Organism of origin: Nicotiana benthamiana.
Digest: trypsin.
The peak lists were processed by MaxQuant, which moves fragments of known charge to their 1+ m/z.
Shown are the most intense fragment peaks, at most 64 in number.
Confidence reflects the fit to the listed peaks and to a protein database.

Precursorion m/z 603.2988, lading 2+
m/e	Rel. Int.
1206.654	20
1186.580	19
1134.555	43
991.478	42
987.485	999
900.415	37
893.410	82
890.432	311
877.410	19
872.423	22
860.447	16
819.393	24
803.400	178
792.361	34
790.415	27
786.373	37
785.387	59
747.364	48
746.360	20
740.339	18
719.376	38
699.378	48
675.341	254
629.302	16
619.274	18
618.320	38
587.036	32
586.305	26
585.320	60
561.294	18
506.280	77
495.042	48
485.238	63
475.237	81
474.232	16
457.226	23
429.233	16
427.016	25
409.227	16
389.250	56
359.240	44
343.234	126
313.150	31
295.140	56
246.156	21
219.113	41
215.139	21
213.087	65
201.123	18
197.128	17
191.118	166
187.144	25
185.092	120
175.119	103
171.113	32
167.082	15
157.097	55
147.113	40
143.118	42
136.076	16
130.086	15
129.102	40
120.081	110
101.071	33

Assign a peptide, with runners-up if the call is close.
  AFPSQGGSDIAR (99%)

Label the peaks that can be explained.
  987.485 y10
  890.432 y9
  675.341 y7
  803.400 y8
  191.118 a2
  185.092 internal PS
  120.081 imm. F
  175.119 y1
  485.238 y10-H2O(2+)
  785.387 y8-H2O
  295.140 internal PSQ-H2O
  157.097 internal PS-CO
  359.240 y3
  1134.555 y11
  219.113 b2
  618.320 y6
  786.373 y8-NH3
  101.071 imm. Q
  313.150 internal PSQ
  872.423 y9-H2O
  246.156 y2
  561.294 y5
  167.082 internal PS-H2O